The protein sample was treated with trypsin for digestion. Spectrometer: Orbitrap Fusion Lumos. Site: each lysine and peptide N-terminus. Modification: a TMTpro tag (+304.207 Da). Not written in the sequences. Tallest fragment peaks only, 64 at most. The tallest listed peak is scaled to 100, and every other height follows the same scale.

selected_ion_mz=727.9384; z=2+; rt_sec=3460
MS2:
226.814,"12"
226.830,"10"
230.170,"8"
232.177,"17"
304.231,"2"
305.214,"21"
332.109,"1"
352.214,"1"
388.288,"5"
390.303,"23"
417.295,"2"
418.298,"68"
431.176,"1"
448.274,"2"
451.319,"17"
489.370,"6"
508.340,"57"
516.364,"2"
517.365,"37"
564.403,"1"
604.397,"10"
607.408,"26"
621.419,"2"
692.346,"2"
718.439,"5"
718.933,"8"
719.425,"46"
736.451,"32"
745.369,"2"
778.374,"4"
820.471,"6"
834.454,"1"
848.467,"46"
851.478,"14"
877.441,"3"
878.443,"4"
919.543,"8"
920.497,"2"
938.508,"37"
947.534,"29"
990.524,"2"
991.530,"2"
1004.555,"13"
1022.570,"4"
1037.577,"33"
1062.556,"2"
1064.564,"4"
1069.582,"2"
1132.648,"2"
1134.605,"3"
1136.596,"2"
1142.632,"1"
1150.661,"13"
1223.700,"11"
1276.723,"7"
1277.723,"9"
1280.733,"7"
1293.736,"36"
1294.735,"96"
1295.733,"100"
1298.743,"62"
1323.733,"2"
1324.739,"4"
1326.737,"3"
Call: LVSDEVGK - firm, 99%
Formula: C52[13C]14H113N11[15N]4O20
Backbone bonds with an ion: 7 of 7
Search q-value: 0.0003
Observed mass: 1453.862 Da
Order not fixed by the main ion series: none
Interpreted peaks:
y1 +K: 451.319
y2 +G: 508.340
y3 +V: 607.408
y4 +E: 736.451
y5 +D: 851.478
y6 +S: 938.508
y7 +V: 1037.577
b1 +L: 418.298
b2 +V: 517.365
b3 +S: 604.397
b4 +D: 719.425
b5 +E: 848.467
b6 +V: 947.534
b7 +G: 1004.555
y4-H2O: 718.439
y5-NH3: 834.454
y6-H2O: 920.497
a1: 390.303
a2: 489.370
a5: 820.471
a6: 919.543
p-H2O++: 718.933
int SDE: 332.109
int VSDE: 431.176
whole tag: 305.214